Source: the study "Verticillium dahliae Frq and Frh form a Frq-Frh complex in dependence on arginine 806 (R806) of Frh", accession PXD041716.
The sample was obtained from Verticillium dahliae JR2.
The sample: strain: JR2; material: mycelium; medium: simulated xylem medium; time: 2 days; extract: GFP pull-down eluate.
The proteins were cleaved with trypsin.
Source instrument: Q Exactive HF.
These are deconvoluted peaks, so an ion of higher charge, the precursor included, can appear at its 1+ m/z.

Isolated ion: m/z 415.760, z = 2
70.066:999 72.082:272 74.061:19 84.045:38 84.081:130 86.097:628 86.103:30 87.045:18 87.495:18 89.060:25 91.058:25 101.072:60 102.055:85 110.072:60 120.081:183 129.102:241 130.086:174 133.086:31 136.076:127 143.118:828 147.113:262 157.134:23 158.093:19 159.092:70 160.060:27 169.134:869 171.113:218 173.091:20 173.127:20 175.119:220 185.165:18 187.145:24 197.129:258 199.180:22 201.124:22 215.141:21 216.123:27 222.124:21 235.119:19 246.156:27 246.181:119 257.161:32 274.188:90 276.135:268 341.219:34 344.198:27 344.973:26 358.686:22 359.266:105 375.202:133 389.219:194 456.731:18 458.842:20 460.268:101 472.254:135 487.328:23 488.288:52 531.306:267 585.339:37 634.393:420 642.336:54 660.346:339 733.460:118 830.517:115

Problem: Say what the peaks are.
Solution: 147.113 [y1 +K], 246.181 [y2 +V], 359.266 [y3 +L], 487.328 [y4 +Q], 634.393 [y5 +F], 733.460 [y6 +V], 197.129 [b2 +PV], 344.198 [b3 +F], 472.254 [b4 +Q], 585.339 [b5 +L], 129.102 [y1-H2O], 130.086 [y1-NH3], 169.134 [a2], 830.517 [precursor], 276.135 [int. FQ], 341.219 [int. QLV], 375.202 [int. VFQ], 389.219 [int. FQL], 488.288 [int. VFQL], 70.066 [P immonium], 72.082 [V immonium], 84.045 [Q-NH3 immonium], 84.081 [K-NH3 immonium], 86.097 [L/I immonium], 101.072 [Q immonium], 120.081 [F immonium]

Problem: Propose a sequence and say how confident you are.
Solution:
  PVFQLVK, probability 0.99

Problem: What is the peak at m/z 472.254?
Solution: The signal at m/z 472.254 is annotated b4: the first 4 residues (PVFQ), charge 1+.